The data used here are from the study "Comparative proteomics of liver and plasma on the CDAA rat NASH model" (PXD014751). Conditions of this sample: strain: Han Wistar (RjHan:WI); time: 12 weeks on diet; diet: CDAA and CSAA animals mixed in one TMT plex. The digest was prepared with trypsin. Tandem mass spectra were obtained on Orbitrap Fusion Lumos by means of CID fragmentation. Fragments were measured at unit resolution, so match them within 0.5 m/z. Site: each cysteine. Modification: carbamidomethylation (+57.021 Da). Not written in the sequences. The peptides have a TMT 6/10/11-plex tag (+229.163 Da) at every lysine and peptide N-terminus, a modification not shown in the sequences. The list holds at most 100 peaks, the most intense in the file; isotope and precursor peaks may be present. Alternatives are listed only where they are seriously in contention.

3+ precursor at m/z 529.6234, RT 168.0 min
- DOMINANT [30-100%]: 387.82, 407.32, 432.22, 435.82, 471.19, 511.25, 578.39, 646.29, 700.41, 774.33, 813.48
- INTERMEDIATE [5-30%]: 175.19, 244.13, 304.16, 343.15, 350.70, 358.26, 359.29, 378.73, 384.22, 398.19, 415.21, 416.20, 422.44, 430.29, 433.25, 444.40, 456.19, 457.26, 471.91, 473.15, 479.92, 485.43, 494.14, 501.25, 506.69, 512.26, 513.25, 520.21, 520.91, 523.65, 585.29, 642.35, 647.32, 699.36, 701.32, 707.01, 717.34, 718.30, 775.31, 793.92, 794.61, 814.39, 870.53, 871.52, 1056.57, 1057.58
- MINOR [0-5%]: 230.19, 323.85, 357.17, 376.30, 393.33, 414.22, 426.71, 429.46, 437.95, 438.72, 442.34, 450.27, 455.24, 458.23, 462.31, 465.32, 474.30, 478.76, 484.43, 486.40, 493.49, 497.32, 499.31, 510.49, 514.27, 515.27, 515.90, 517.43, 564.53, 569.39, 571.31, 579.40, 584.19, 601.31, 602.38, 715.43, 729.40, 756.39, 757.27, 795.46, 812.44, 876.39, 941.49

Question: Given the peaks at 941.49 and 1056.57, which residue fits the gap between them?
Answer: The spacing comes out at 115.08. That corresponds to aspartate (D), residue mass 115.03.

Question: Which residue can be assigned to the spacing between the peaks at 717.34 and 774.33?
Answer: Taking the difference yields 56.99, in agreement with glycine (G), residue mass 57.02.

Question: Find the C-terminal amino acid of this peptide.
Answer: It is arginine (R).

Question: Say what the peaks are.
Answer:
175.19,y1 +R
304.16,y2 +E
432.22,y3 +Q
646.29,y5 +DV
717.34,y6 +A
359.29,y6++
774.33,y7 +G
387.82,y7++
444.40,y8++ +I
343.15,b1 +I
456.19,b2 +L
571.31,b3 +D
700.41,b4 +E
813.48,b5 +I
407.32,b5++
870.53,b6 +G
435.82,b6++
941.49,b7 +A
471.19,b7++
1056.57,b8 +D
578.39,b9++ +V
707.01,b11++ +QE
414.22,y3-H2O
415.21,y3-NH3
378.73,y7-H2O++
523.65,parent-H2O+++
433.25,y3 M+1
647.32,y5 M+1
701.32,b4 M+1
718.30,y6 M+1
775.31,y7 M+1
814.39,b5 M+1
871.52,b6 M+1
1057.58,b8 M+1

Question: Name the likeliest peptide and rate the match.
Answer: ILDEIGADVQER
Confidence in the match: 0.99

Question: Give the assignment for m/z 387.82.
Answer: At m/z 387.82: y7++, corresponding to the last 7 residues (GADVQER), charge 2+.

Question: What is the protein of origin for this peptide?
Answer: Pyrroline-5-carboxylate reductase 2 (Pycr2, Q6AY23), residues 78 to 89.